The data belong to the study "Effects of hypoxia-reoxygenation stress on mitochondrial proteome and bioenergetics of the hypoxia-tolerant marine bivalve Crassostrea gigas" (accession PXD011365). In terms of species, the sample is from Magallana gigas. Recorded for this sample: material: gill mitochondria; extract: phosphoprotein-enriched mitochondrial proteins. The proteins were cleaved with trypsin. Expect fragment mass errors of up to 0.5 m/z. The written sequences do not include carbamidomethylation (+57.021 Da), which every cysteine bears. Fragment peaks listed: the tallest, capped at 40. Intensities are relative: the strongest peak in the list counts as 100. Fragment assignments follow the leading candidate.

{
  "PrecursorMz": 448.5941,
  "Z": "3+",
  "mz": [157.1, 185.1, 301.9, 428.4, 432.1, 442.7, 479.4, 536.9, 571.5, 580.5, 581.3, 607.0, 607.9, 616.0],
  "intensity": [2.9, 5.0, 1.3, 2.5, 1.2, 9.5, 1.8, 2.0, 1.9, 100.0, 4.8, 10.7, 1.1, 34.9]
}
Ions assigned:
a2 157.1
b2 185.1
p-H2O^3 442.7
y9^2 580.5
y10-H2O^2 607.0
y10^2 616.0
First choice: LASDLLEWIRK
Assignment confidence: confident
Mods: none
Precursor error: -0.3 ppm
Bond coverage: 2 of 10
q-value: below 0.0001
From protein: Alpha-actinin, sarcomeric (CGI_10003110, K1RH58)
Residues: 271-281
Residues the ladder does not order: S3-K11